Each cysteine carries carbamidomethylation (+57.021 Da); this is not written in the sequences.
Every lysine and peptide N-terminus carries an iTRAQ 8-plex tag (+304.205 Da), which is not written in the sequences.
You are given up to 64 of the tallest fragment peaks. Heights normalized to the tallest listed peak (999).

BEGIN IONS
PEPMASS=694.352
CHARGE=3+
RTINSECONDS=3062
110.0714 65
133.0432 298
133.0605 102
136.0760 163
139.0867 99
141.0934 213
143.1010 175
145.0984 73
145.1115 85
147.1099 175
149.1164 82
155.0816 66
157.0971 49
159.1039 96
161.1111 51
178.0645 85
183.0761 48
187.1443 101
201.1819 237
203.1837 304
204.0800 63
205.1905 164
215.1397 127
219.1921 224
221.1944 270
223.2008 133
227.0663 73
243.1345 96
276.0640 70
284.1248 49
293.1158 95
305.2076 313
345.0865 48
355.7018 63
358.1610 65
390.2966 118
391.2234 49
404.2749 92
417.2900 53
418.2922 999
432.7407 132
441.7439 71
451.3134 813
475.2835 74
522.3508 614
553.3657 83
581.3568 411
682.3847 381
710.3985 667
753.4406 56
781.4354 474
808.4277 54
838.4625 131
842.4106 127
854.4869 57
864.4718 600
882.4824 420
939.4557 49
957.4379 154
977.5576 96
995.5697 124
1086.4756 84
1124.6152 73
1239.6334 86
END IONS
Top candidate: IYEATLEDCCAK
Assignment confidence: 0.60
Other possibilities: LYEATLEDCCAK (confidence 0.40)
I/L variants: identical fragment masses.
Peak assignments, assuming the first: 133.0432 C(cam) immonium; 136.0760 Y immonium; 187.1443 internal-TL-CO; 215.1397 internal-TL; 243.1345 internal-LE; 276.0640 internal-DC; 358.1610 internal-LED; 390.2966 a1; 418.2922 b1; 451.3134 y1; 522.3508 y2; 553.3657 a2; 581.3568 b2; 682.3847 y3; 710.3985 b3; 753.4406 a4; 781.4354 b4; 842.4106 y4; 854.4869 a5; 864.4718 b5-H2O; 882.4824 b5; 957.4379 y5; 977.5576 b6-H2O; 995.5697 b6; 1086.4756 y6; 1124.6152 b7; 1239.6334 b8

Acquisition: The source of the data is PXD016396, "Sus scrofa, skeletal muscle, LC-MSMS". Taxonomy: Sus scrofa domesticus. Conditions of this sample: run type: fraction series; strain: Duroc x Landrace x Large White crossbred; material: longissimus dorsi skeletal muscle; multiplexed diets: control (1.31% lysine), lysine deficiency (0.83% lysine), lysine rescue, pooled reference; fraction: 8. Enzymatic digestion was performed using trypsin. How were the spectra acquired? On Orbitrap Fusion, using HCD.